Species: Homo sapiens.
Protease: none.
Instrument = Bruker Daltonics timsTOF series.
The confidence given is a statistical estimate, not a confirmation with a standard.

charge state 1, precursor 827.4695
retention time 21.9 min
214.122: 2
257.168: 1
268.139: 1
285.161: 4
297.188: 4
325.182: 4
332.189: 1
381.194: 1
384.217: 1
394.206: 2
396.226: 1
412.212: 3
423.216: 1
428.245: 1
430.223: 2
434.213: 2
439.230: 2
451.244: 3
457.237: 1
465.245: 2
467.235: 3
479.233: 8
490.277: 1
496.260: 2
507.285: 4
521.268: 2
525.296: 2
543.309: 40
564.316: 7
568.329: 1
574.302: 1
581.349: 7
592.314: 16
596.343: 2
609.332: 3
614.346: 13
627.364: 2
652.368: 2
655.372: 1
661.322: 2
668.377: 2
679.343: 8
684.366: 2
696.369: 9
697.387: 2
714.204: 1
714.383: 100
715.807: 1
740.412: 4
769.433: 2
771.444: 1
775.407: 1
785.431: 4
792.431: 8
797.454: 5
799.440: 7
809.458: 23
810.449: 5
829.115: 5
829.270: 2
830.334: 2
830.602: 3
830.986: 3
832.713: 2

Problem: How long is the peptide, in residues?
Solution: Length: 9 residues.

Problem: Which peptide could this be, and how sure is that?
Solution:
  GRAPGGLSL (0.99)

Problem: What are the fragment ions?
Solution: 543.309 y6, 809.458 precursor-H2O, 592.314 b7-NH3, 614.346 y7, 696.369 b8, 479.233 b6-NH3, 679.343 b8-NH3, 581.349 a7, 810.449 precursor-NH3, 285.161 b3, 325.182 int PGGL, 412.212 int PGGLS, 609.332 b7, 596.343 y7-H2O, 214.122 b2, 525.296 y6-H2O, 668.377 a8, 439.230 b5, 496.260 b6, 428.245 y5-H2O, 257.168 a3

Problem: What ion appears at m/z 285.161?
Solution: m/z 285.161, ion b3, the first 3 residues (GRA), charge 1+.

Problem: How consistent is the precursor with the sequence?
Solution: theoretical_mz=827.4734; error=-4.7 ppm.

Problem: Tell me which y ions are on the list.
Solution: y6 and y7.

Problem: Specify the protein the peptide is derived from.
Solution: Transcription factor JunB (JUNB, P17275), residues 21 to 29.